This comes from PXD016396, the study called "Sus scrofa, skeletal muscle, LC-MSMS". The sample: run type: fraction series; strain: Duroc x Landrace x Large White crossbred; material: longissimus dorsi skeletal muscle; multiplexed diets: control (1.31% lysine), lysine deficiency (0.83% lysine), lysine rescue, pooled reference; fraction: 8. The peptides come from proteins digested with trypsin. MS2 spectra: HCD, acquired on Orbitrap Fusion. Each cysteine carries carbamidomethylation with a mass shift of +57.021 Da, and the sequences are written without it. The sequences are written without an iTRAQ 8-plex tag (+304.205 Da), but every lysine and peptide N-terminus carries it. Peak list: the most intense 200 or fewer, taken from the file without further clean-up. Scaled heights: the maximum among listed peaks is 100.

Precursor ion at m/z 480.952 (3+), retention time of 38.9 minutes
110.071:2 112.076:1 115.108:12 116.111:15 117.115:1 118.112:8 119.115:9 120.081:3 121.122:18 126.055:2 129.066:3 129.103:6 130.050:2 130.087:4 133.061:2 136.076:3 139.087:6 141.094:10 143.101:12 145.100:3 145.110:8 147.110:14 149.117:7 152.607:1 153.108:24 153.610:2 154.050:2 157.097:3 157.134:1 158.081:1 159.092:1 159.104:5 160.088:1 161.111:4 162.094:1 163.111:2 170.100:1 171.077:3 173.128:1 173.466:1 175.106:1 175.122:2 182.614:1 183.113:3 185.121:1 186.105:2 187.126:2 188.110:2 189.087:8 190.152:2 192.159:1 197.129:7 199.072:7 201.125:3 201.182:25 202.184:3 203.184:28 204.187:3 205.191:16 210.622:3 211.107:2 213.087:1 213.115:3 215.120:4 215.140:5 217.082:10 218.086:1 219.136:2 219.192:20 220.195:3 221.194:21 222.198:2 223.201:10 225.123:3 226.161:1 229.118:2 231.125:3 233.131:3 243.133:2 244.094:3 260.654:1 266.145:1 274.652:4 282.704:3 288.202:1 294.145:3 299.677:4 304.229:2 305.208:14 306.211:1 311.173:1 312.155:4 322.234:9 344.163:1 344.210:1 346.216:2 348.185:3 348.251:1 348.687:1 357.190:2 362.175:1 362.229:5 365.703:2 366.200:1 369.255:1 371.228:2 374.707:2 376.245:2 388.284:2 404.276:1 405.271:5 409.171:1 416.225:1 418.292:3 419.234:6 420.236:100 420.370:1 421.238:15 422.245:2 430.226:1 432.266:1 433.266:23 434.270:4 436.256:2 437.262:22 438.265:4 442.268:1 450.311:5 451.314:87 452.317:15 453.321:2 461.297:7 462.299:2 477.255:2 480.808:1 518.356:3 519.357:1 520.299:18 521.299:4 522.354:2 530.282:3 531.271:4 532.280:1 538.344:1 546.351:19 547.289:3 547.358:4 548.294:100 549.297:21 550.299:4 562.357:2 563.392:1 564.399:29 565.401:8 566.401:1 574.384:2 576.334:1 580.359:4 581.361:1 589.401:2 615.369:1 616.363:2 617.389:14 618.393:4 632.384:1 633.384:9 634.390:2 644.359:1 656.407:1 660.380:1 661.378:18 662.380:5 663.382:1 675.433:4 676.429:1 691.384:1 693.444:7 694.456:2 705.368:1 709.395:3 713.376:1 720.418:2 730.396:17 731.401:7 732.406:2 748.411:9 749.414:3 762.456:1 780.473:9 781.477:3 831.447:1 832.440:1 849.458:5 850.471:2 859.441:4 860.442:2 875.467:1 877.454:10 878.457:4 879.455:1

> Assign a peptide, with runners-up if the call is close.
DQLSELK [99%]

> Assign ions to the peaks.
451.314 (y1), 226.161 (y1++), 564.399 (y2), 282.704 (y2++), 693.444 (y3), 780.473 (y4), 420.236 (b1), 548.294 (b2), 661.378 (b3), 748.411 (b4), 877.454 (b5), 675.433 (y3-H2O), 762.456 (y4-H2O), 530.282 (b2-H2O), 531.271 (b2-NH3), 644.359 (b3-NH3), 730.396 (b4-H2O), 859.441 (b5-H2O), 520.299 (a2), 633.384 (a3), 720.418 (a4), 849.458 (a5), 189.087 (internal SE-CO), 199.072 (internal SE-H2O), 215.140 (internal EL-CO), 217.082 (internal SE), 225.123 (internal EL-H2O), 243.133 (internal EL), 115.108 (tag reporter), 116.111 (tag reporter), 117.115 (tag reporter), 118.112 (tag reporter), 119.115 (tag reporter), 121.122 (tag reporter), 218.086 (internal SE isotope), 421.238 (b1 isotope), 422.245 (b1 2nd isotope), 452.317 (y1 isotope), 453.321 (y1 2nd isotope), 521.299 (a2 isotope), 549.297 (b2 isotope), 550.299 (b2 2nd isotope), 565.401 (y2 isotope), 566.401 (y2 2nd isotope), 634.390 (a3 isotope), 662.380 (b3 isotope), 663.382 (b3 2nd isotope), 731.401 (b4-H2O isotope), 732.406 (b4-H2O 2nd isotope), 749.414 (b4 isotope), 781.477 (y4 isotope), 860.442 (b5-H2O isotope), 878.457 (b5 isotope), 879.455 (b5 2nd isotope)

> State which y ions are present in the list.
y1, y2, y3 and y4.

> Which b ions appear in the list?
b1, b2, b3, b4 and b5.